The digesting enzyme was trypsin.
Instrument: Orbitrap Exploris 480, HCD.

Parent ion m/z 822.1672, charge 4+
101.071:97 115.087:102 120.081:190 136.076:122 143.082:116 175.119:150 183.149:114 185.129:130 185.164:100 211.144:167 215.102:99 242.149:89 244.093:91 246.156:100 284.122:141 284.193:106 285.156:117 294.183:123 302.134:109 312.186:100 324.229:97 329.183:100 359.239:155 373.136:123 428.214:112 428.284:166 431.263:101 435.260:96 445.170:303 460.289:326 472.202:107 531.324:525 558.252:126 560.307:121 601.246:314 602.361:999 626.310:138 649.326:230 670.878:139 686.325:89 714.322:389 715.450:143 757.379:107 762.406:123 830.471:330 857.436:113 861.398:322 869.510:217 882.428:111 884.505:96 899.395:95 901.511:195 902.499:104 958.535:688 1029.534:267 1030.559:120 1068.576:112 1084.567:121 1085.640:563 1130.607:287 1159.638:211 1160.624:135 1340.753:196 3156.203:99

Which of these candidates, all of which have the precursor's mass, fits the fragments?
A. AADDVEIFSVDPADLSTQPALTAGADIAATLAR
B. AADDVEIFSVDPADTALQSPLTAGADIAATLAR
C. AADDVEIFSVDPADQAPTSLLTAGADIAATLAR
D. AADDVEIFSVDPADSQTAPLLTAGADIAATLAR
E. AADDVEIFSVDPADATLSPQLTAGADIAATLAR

The answer is B.

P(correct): 99%
Labelled peaks:
175.12 y1
246.16 y2
359.24 y3
460.29 y4
531.32 y5
602.36 y6
715.45 y7
830.47 y8
901.51 y9
958.54 y10
1130.61 y12
1340.75 y14
670.88 y14^2
143.08 b2
373.14 b4
472.20 b5
601.25 b6
714.32 b7
861.40 b8
1160.62 y24-H2O^2
115.09 a2
183.15 int(PL-CO)
185.13 int(AL)
211.14 int(PL)
215.10 int(DV)
242.15 int(LQ)
244.09 int(GAD)
284.12 int(DPA)
302.13 int(SVD)
329.18 int(LQS)
101.07 Imm-Q
120.08 Imm-F